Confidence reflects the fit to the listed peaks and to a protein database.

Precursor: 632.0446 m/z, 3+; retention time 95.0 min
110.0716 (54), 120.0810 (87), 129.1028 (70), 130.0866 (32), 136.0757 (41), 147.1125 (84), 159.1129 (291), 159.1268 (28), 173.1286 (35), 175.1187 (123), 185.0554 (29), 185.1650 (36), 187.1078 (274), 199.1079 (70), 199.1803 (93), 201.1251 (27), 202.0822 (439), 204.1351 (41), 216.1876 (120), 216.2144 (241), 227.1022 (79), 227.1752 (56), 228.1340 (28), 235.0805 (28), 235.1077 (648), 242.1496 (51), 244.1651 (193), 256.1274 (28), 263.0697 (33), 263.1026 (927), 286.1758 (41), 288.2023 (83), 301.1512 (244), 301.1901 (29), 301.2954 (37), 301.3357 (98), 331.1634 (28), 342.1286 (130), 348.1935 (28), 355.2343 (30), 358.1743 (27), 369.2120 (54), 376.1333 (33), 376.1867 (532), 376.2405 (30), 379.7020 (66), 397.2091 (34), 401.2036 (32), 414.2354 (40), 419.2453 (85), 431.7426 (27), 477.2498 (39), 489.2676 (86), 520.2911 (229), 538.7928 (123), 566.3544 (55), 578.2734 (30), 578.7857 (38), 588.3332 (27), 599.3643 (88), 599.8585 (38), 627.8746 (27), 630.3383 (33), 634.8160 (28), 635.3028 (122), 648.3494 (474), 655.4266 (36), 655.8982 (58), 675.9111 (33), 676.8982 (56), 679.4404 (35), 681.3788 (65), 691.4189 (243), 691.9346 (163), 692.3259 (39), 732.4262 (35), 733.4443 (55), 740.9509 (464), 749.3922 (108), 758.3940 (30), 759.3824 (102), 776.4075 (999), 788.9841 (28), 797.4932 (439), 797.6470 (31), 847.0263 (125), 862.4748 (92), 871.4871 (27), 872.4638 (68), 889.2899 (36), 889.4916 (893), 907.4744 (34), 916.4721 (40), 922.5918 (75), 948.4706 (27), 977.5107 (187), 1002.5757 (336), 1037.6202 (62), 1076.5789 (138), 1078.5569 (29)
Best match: SNVIVALARDSLALARPK
Certainty: 99%
Lower-ranked matches: -
Modified residues: none
Theoretical neutral mass: 1893.1160 Da
Error: -2.1 ppm
Matched intensity: 23%
Organism: Mus musculus
Residues whose order the peaks leave open: S1-N2, A8-D10, S11-L12, A13-R16
Fragment ions:
ion	m/z
y1	147.1125
y2	244.1651
y6	655.4266
y11++	599.3643
y12++	655.8982
y13++	691.4189
y14++	740.9509
y15++	797.4932
y16++	847.0263
b2	202.0822
b3	301.1512
b4	414.2354
b10++	520.2911
y1-H2O	129.1028
y1-NH3	130.0866
y7-NH3++	376.2405
y15-NH3++	788.9841
b2-NH3	185.0554
b4-NH3	397.2091
VALA internal	355.2343
Likely interfering peptide: DFLLQQTMLR/2 at m/z 632.84, with y1 175.1187, b2 263.1026, y2 288.2023, b3 376.1867, y3 419.2453, b4 489.2676, y5 648.3494, y6 776.4075, y7 889.4916, y8 1002.5757

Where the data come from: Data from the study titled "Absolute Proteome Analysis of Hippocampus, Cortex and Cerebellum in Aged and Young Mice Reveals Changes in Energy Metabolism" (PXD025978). Sample species: Mus musculus. The sample: strain: C57BL/10J; extract: SDS lysate, MED FASP LysC and trypsin digest. Digestion of the proteins employed trypsin. The instrument in this experiment was Q Exactive HF; ions were fragmented by HCD.